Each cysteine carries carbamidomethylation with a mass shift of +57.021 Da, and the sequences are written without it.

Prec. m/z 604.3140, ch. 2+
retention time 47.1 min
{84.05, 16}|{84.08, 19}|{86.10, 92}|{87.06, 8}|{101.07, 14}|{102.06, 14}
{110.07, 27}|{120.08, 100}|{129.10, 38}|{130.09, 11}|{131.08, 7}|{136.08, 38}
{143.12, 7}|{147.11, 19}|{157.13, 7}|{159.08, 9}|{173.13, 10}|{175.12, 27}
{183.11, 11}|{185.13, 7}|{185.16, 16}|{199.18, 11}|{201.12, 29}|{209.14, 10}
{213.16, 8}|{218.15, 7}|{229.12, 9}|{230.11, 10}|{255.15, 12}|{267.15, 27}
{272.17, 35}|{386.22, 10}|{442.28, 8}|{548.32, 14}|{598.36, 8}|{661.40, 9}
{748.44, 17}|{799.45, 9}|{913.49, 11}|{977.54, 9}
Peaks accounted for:
175.12 → y1
272.17 → y2
442.28 → y4
598.36 → y6
799.45 → y8
913.49 → y9
255.15 → y2-17
267.15 → a2
87.06 → imm. N
120.08 → imm. F
Best candidate: FFNSNGVAVPR [99%]
Modified residues: none | Precursor mass error: -0.9 ppm | Cleavages seen: 6 of 10 | Organism: Phaeocystis antarctica | Measured neutral mass: 1206.613 Da

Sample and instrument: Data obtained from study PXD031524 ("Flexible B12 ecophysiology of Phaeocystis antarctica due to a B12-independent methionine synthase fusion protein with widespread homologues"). organism=Phaeocystis antarctica. enzyme=trypsin. The experiment used Q Exactive as its mass spectrometer.